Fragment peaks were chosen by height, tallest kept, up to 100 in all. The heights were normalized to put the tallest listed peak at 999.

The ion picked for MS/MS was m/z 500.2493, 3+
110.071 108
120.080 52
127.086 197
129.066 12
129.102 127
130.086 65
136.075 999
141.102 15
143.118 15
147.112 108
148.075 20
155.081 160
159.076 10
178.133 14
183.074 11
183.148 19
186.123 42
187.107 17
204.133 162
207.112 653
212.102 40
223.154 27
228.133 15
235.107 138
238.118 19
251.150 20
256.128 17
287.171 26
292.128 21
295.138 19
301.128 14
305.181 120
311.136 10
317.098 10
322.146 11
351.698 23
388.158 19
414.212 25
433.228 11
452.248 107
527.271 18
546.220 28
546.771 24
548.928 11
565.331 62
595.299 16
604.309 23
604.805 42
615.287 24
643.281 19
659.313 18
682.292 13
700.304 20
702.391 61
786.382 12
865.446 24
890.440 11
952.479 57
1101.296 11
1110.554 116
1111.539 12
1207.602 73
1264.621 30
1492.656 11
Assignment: AYGPGTSYHIFTGK, 99%
PTMs: none
Theoretical neutral mass: 1497.7252 Da
Error: +0.6 ppm
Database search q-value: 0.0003
Protein match: Cytochrome b5 heme-binding domain-containing protein (DASC09_019040, A0AAV5QIX3)
Fragment annotation:
mz,ion
136.075,Imm-Y
207.112,a2
127.086,int. GP-28
204.133,y2
155.081,int. GP
235.107,b2
129.102,y1-18
305.181,y3
1110.554,y10
147.112,y1
110.071,Imm-H
452.248,y4
1207.602,y11
130.086,y1-17
565.331,y5
702.391,y6
952.479,y8
120.080,Imm-F
186.123,y2-18
212.102,int. GPG
1264.621,y12
223.154,int. HI-28
287.171,y3-18
414.212,int. YHI
865.446,y7
546.771,y10-18(2+)
351.698,y6(2+)
604.309,y11(2+)
292.128,b3
251.150,int. HI
643.281,int. PGTSYH
238.118,int. PGT-18
388.158,int. SYH
527.271,y9(2+)
256.128,int. PGT
187.107,y2-17
595.299,y11-18(2+)
301.128,int. YH
433.228,y7(2+)
159.076,int. GT

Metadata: For digestion, trypsin was used. Mass spectrometer used: Q Exactive. These are deconvoluted peaks, so an ion of higher charge, the precursor included, can appear at its 1+ m/z.